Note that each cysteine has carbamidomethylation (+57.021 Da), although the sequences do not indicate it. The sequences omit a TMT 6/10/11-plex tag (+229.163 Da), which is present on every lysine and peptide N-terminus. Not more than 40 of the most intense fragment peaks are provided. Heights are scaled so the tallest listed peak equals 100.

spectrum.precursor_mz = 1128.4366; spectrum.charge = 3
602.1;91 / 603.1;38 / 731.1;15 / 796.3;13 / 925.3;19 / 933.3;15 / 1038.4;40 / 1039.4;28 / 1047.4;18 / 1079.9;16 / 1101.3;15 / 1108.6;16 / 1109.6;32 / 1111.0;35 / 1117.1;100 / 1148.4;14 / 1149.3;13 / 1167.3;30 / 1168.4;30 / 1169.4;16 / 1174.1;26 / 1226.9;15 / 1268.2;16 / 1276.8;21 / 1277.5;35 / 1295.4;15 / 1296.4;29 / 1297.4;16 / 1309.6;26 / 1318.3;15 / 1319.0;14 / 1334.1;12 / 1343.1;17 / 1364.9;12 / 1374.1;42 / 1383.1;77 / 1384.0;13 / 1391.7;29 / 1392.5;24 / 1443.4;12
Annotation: no ion series assigned
Candidate: unassigned

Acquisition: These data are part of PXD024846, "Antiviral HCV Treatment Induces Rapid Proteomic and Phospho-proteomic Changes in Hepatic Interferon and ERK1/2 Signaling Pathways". The sample was prepared from Homo sapiens. Sample conditions: material: liver biopsy; clinical group: chronic hepatitis C virus infection; treatment: before and after direct-acting antiviral therapy mixed in TMT plex. Which instrument? Orbitrap Fusion. MS2 resolution: low (0.5 m/z tolerance).